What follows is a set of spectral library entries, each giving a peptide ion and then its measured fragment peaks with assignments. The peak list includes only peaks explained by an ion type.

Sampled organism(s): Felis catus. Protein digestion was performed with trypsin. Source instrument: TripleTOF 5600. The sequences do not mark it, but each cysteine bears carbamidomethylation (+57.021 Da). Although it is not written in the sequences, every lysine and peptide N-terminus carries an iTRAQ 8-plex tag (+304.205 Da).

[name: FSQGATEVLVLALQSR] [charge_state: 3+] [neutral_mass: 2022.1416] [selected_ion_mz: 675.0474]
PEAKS
175.118[100.0] <y1>
262.148[22.9] <y2>
284.197[26.9] <int(VLA)>
305.210[33.0] <whole tag>
330.163[40.3] <int(TEV)>
390.207[24.1] <y3>
503.287[53.6] <y4>
539.318[22.2] <b2>
574.334[67.0] <y5>
687.415[76.1] <y6>
724.393[56.3] <b4>
786.472[34.9] <y7>
878.456[32.9] <b6-H2O>
879.439[46.3] <b6-NH3>
998.633[40.9] <y9>
1025.538[34.9] <b7>
1124.605[46.7] <b8>
1237.659[25.6] <b9>
Confidence: 0.99